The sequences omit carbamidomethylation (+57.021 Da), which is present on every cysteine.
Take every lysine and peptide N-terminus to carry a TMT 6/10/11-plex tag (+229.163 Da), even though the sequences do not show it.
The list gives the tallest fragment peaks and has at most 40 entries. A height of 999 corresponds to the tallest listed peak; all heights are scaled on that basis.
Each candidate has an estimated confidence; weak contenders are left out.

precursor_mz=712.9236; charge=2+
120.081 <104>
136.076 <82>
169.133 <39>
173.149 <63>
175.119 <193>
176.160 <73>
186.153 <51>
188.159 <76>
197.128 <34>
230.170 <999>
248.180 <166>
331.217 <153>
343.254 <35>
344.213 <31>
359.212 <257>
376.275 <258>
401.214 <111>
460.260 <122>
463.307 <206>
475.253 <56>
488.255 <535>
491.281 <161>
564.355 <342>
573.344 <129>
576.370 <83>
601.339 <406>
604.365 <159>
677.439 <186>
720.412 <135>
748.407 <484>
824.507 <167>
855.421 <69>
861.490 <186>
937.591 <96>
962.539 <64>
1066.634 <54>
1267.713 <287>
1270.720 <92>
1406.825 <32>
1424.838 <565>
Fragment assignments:
| m/z | ion |
|---|---|
| 376.275 | y1 +K |
| 463.307 | y2 +S |
| 564.355 | y3 +T |
| 677.439 | y4 +I |
| 824.507 | y5 +F |
| 937.591 | y6 +L |
| 1066.634 | y7 +E |
| 359.212 | b1 +E |
| 488.255 | b2 +E |
| 601.339 | b3 +L |
| 748.407 | b4 +F |
| 861.490 | b5 +I |
| 962.539 | b6 +T |
| 331.217 | a1 |
| 460.260 | a2 |
| 573.344 | a3 |
| 720.412 | a4 |
| 1424.838 | p |
| 120.081 | F immonium |
| 230.170 | cleaved tag |
Leading candidate: EELFITSK (confidence 99%)
Modifications: only the fixed ones
Molecular formula: C60[13C]8H111N11[15N]2O19
Precursor error: -0.1 ppm
Intensity explained: 74%
Cleavages seen: 7 of 7
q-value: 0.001
Measured neutral mass: 1423.833 Da
Residues whose order the peaks leave open: none

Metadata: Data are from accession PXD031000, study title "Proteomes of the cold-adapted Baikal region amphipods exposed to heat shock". Conditions of this sample: organism: Eulimnogammarus cyaneus; material: whole body; mixed conditions: heat shock (24.6 °C, 24 h), control 6 °C before and after exposition, pooled reference. The enzyme used for digestion was trypsin. Recorded on Q Exactive. Charge deconvolution was applied to those fragments whose charge was readable.